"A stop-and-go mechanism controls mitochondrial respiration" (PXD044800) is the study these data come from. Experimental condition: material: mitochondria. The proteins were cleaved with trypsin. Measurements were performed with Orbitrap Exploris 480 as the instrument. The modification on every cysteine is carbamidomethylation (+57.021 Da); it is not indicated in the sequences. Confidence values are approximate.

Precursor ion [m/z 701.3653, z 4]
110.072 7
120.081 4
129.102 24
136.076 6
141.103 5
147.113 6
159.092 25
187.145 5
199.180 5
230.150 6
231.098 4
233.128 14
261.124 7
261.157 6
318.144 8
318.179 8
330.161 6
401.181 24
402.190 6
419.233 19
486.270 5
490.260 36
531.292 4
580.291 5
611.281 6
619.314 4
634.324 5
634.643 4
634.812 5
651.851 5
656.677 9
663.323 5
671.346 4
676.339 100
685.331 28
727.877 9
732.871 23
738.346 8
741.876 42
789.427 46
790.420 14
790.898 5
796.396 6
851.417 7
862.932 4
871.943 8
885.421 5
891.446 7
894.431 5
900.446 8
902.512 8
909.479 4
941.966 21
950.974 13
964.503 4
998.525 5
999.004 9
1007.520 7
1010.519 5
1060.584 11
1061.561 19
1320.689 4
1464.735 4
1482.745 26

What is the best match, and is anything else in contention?
1. TKHEDGKITEETIPYGTLIWATGNK | 99%

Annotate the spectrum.
m/z 147.113: y1
m/z 261.157: y2
m/z 318.179: y3
m/z 490.260: y5
m/z 676.339: y6
m/z 789.427: y7
m/z 902.512: y8
m/z 1060.584: y10
m/z 1320.689: y12
m/z 230.150: b2
m/z 611.281: b5
m/z 796.396: b7
m/z 909.479: b8
m/z 1010.519: b9
m/z 634.812: b11(2+)
m/z 685.331: b12(2+)
m/z 1482.745: b13
m/z 741.876: b13(2+)
m/z 871.943: b15(2+)
m/z 900.446: b16(2+)
m/z 950.974: b17(2+)
m/z 634.324: b17(3+)
m/z 1007.520: b18(2+)
m/z 129.102: y1-18
m/z 330.161: y6-17(2+)
m/z 651.851: y12-18(2+)
m/z 1464.735: b13-18
m/z 732.871: b13-18(2+)
m/z 862.932: b15-18(2+)
m/z 891.446: b16-18(2+)
m/z 941.966: b17-18(2+)
m/z 999.004: b18-17(2+)
m/z 231.098: int TE
m/z 233.128: int PY-28
m/z 261.124: int PY
m/z 318.144: int PYG
m/z 110.072: immonium H
m/z 136.076: immonium Y
m/z 159.092: immonium W

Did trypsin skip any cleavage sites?
2 left uncut: after K2 and K7.

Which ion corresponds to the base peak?
The peak at m/z 676.339 is the ion y6, which here means the last 6 residues (WATGNK), charge 1+.

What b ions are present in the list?
b2, b5, b7, b8, b9, b11, b12, b13, b15, b16, b17 and b18.